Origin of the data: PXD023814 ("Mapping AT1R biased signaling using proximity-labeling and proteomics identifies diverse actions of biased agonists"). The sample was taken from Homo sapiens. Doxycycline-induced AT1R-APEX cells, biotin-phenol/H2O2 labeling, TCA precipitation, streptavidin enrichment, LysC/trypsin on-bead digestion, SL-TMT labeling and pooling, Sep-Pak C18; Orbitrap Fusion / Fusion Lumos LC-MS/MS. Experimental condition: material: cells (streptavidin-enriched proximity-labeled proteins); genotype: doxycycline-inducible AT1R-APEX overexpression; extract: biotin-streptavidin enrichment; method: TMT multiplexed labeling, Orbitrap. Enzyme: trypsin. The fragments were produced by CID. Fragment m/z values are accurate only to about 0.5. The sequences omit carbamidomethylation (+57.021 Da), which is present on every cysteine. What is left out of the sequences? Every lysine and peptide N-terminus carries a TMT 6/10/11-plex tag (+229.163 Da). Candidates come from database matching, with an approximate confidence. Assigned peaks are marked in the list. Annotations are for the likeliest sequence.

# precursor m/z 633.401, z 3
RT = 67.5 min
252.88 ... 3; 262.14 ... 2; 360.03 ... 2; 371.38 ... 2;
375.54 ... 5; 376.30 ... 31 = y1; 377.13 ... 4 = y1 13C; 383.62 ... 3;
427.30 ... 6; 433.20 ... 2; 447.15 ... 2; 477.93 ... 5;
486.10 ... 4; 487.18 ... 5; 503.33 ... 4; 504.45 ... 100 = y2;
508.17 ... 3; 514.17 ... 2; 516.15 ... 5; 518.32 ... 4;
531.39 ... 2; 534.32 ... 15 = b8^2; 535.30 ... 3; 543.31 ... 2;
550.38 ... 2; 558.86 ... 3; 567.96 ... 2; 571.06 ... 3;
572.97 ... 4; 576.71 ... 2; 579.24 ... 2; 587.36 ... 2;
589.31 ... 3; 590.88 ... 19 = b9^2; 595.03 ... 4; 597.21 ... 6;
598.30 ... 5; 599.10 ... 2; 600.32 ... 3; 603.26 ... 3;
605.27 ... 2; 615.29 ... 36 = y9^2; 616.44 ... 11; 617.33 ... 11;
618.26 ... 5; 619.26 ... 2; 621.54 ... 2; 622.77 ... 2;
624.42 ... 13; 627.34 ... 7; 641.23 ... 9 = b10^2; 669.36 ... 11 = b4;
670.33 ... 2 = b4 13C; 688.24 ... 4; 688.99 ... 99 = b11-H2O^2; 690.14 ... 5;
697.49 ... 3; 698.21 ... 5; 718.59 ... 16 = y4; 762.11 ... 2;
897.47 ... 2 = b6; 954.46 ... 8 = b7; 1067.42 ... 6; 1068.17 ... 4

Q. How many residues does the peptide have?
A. Its length is 13 residues.

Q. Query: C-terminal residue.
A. K (lysine).

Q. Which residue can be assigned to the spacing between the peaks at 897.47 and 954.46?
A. With a residue mass of 57.02, glycine (G) matches the gap of 56.99.

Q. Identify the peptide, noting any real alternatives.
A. ILNVPMGLLTIQK
Confidence: confident
Not ruled out: none in contention

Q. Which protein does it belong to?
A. Dedicator of cytokinesis protein 1 (DOCK1, Q14185), residues 825 to 837.